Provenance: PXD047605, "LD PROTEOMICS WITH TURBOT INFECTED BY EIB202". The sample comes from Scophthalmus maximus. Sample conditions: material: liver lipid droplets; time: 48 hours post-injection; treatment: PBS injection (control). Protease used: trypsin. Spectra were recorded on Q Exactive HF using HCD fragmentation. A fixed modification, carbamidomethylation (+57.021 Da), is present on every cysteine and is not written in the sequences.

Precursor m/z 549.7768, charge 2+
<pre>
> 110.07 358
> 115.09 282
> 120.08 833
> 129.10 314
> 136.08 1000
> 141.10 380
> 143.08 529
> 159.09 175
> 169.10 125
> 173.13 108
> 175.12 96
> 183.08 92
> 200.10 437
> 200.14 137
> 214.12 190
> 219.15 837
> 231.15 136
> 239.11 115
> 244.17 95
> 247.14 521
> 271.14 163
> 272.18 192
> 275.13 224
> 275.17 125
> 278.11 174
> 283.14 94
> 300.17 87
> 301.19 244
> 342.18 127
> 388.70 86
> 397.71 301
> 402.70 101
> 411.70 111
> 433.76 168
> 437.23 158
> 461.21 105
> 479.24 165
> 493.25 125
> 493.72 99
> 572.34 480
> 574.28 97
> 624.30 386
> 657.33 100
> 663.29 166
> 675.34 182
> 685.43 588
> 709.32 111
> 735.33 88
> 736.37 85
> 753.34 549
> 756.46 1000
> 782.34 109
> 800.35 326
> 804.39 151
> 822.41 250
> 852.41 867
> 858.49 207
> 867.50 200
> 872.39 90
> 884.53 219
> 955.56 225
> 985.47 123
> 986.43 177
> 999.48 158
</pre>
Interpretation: VFVEGYEAGK (secure)
PTMs: none
Monoisotopic mass: 1097.5393 Da
Precursor error: -0.3 ppm
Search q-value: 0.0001
Residues whose order the peaks leave open: G5-E7, A8-K10
Fragment assignments:
275.17: y3
624.30: y6
753.34: y7
852.41: y8
999.48: y9
247.14: b2
129.10: y1-H2O
735.33: y7-H2O
219.15: a2
120.08: immonium F
136.08: immonium Y
Likely co-fragmented peptide: AAAQALGTIGPK/2 at m/z 549.32, with b2 143.08, b3 214.12, y2 244.17, y3 301.19, b4 342.18, y6 572.34, y7 685.43, y8 756.46, y10 955.56